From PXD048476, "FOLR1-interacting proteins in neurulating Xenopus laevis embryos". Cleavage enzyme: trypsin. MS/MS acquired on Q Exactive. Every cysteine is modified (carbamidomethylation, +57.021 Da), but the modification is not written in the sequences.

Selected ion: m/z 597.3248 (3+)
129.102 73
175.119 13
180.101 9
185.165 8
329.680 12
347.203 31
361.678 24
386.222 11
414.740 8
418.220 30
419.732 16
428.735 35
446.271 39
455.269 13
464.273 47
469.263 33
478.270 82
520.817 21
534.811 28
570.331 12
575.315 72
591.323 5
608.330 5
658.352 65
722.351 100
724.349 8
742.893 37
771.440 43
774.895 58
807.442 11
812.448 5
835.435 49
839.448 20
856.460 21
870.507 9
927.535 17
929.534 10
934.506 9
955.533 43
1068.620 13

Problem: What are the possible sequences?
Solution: LKGRDQGTVIM[+15.9949]EVTAR
Certainty: confident

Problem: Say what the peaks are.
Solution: 175.119 [y1], 347.203 [y3], 446.271 [y4], 575.315 [y5], 722.351 [y6], 361.678 [y6(2+)], 835.435 [y7], 418.220 [y7(2+)], 934.506 [y8], 774.895 [y14(2+)], 570.331 [b5], 856.460 [b8], 428.735 [b8(2+)], 955.533 [b9], 478.270 [b9(2+)], 1068.620 [b10], 534.811 [b10(2+)], 608.330 [b11(2+)], 658.352 [y6-CH4SO], 329.680 [y6-CH4SO(2+)], 771.440 [y7-CH4SO], 386.222 [y7-CH4SO(2+)], 870.507 [y8-CH4SO], 742.893 [y14-CH4SO(2+)], 419.732 [b8-H2O(2+)], 469.263 [b9-H2O(2+)], 927.535 [a9], 591.323 [parent-H2O(3+)]